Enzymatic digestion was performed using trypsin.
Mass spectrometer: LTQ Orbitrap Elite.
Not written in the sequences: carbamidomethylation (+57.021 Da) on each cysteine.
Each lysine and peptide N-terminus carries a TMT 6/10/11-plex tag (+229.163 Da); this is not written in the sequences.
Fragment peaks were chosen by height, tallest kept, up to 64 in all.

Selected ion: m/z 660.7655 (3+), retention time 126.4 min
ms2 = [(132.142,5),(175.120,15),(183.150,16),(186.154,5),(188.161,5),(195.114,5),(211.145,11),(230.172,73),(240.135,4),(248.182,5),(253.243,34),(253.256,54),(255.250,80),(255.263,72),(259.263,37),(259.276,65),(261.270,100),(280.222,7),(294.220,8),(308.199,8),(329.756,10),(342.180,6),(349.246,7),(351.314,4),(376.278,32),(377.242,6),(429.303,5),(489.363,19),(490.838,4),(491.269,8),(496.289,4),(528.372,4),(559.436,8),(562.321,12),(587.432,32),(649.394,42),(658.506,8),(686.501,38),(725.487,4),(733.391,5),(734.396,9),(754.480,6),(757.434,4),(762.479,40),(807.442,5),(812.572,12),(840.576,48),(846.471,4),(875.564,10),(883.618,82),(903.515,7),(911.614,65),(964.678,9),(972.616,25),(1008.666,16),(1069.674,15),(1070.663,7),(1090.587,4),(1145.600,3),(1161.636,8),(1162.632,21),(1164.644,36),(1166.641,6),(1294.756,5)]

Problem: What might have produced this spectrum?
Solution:
- KVPGAPPILCLK, 99%

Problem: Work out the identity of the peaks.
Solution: 230.17: whole tag, 294.22: b1 2+, 308.20: PPI internal, 376.28: y1, 489.36: y2, 559.44: a1, 587.43: b1, 649.39: y3, 658.51: a2, 686.50: b2, 762.48: y4, 840.58: b4, 875.56: y5, 883.62: a5, 911.61: b5, 972.62: y6, 1008.67: b6, 1069.67: y7

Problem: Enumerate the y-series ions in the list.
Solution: y1, y2, y3, y4, y5, y6 and y7.

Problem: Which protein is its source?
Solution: Selenoprotein F/M domain-containing protein (MGAL_10B046878, A0A8B6G4G0), residues 23 to 34.

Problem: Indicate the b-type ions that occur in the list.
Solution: b1, b2, b4, b5 and b6.